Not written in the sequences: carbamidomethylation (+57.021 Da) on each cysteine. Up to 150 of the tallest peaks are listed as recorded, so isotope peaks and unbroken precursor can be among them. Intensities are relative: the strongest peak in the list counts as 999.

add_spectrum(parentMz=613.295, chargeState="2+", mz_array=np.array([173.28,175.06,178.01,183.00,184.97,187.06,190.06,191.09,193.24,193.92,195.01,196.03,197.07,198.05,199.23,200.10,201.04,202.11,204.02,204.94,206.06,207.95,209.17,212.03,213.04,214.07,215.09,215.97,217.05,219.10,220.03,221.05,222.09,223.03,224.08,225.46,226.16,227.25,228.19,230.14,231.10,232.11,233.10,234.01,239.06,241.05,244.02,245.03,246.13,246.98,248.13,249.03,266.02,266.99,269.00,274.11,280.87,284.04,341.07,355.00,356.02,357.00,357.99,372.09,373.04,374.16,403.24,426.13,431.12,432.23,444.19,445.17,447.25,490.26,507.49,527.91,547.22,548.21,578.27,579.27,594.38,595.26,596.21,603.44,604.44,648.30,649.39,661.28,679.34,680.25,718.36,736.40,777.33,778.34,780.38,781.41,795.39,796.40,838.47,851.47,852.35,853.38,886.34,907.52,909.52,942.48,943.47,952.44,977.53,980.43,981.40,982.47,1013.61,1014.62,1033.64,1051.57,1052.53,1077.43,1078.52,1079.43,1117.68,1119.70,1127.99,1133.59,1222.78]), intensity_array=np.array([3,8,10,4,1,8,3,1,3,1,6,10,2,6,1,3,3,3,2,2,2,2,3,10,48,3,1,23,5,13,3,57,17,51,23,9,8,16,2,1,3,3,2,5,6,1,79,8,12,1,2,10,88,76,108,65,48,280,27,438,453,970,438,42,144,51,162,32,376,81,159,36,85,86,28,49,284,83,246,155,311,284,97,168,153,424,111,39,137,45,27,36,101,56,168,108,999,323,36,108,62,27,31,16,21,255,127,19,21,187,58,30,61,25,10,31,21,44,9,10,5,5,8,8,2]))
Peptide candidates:
- DPAFFTGSEVR [0.99]
Chemical formula: C55H80N14O18; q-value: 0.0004; Protein match: mitochondrial processing peptidase (POPTR_004G118900, A0A2K2ATD5)
Identified fragments: 213.04 = b2+, 266.02 = b3-H2O+, 284.04 = b3+, 403.24 = y3+, 431.12 = b4+, 432.23 = b4+ M+1, 490.26 = y4+, 507.49 = y9++, 547.22 = y5+, 548.21 = y5+ M+1, 578.27 = b5+, 648.30 = y6+, 649.39 = y6+ M+1, 661.28 = b6-H2O+, 679.34 = b6+, 680.25 = b6+ M+1, 718.36 = b7-H2O+, 736.40 = b7+, 777.33 = y7-H2O+, 795.39 = y7+, 796.40 = y7+ M+1, 942.48 = y8+, 943.47 = y8+ M+1, 1013.61 = y9+, 1014.62 = y9+ M+1, 1051.57 = b10+, 1052.53 = b10+ M+1

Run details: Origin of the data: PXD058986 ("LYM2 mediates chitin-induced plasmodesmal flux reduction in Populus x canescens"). The sample under study is from Populus tremula x Populus alba. Sample details: strain: INRA 717-1B4; material: leaf; extract: chitin bead affinity pull-down, SDS-PAGE gel slice in-gel tryptic digest. Enzymatic digestion was performed using trypsin. Acquisition was done on LTQ Orbitrap Velos. Fragment tolerance: 0.5 m/z.